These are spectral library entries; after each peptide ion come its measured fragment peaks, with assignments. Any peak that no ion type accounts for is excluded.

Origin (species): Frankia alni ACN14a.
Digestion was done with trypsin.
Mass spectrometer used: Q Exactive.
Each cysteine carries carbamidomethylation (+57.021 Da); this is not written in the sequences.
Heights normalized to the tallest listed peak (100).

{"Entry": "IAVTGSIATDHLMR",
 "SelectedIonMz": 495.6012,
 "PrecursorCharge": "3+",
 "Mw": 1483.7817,
 "data": [[131.08, 4, "int. TG-CO"], [143.12, 24, "int. AV-CO"], [157.13, 77, "a2"], [159.08, 12, "int. TG"], [171.11, 13, "int. AV"], [173.09, 1, "int. AT"], [173.13, 33, "int. VT-CO"], [175.12, 17, "y1"], [183.11, 3, "int. VT-H2O"], [185.13, 95, "b2"], [201.12, 23, "int. VT"], [228.10, 16, "int. TGS-H2O"], [240.13, 11, "int. VTG-H2O"], [246.11, 19, "int. TGS"], [254.15, 2, "int. AVT-H2O"], [258.15, 8, "int. VTG"], [272.16, 7, "int. AVT"], [278.65, 5, "y4 2+"], [284.20, 6, "b3"], [306.16, 13, "y2"], [327.17, 9, "y5-H2O 2+"], [329.18, 4, "int. AVTG"], [336.17, 1, "y5 2+"], [345.18, 4, "int. VTGS"], [359.19, 1, "int. TGSI"], [377.69, 1, "y6-H2O 2+"], [385.25, 1, "b4"], [386.69, 7, "y6 2+"], [413.21, 1, "y7-H2O 2+"], [419.24, 8, "y3"], [422.21, 20, "y7 2+"], [425.18, 1, "int. ATDH"], [469.75, 1, "y8-H2O 2+"], [478.75, 15, "y8 2+"], [511.28, 2, "b6-H2O"], [513.26, 8, "y9-H2O 2+"], [522.27, 14, "y9 2+"], [539.27, 1, "y4-NH3"], [541.78, 4, "y10-H2O 2+"], [542.27, 3, "y10-NH3 2+"], [550.78, 20, "y10 2+"], [556.30, 50, "y4"], [592.30, 11, "y11-H2O 2+"], [601.30, 34, "y11 2+"], [641.83, 2, "y12-H2O 2+"], [650.84, 7, "y12 2+"], [671.33, 19, "y5"], [686.35, 2, "y13 2+"], [772.38, 52, "y6"], [825.40, 8, "y7-H2O"], [843.41, 100, "y7"], [956.50, 20, "y8"], [1043.53, 12, "y9"], [1082.53, 2, "y10-H2O"], [1100.55, 32, "y10"], [1201.60, 15, "y11"]]}
ID confidence: confident